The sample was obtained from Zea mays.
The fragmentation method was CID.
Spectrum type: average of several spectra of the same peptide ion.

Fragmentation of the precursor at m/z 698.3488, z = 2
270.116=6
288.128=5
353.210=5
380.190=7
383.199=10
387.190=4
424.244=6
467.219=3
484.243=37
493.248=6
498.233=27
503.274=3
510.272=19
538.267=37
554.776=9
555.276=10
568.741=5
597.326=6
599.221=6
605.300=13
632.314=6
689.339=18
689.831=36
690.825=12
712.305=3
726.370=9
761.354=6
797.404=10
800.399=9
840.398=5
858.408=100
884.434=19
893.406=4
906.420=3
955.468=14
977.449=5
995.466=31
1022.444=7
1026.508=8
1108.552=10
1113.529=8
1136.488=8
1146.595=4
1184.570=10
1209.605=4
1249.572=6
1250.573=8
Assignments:
503.274,y4
632.314,y5
761.354,y6
858.408,y7
995.466,y8
498.233,y8^2+
1108.552,y9
554.776,y9^2+
1209.605,y10
605.300,y10^2+
288.128,b2
538.267,b4
893.406,b7
1022.444,b8
1136.488,b9
568.741,b9^2+
1249.572,b10
840.398,y7-H2O
977.449,y8-H2O
270.116,b2-H2O
383.199,b3-H2O
510.272,a4
689.339,parent-H2O^2+
689.831,parent-NH3^2+
599.221,internal PEEEN
712.305,internal PEEENL
555.276,y9^2+ M+1
1250.573,b10 M+1
Proposed sequence: WTIHPEEENLK, probability 0.99
Molecular formula: C63H94N16O20
Bonds covered: 10 of 10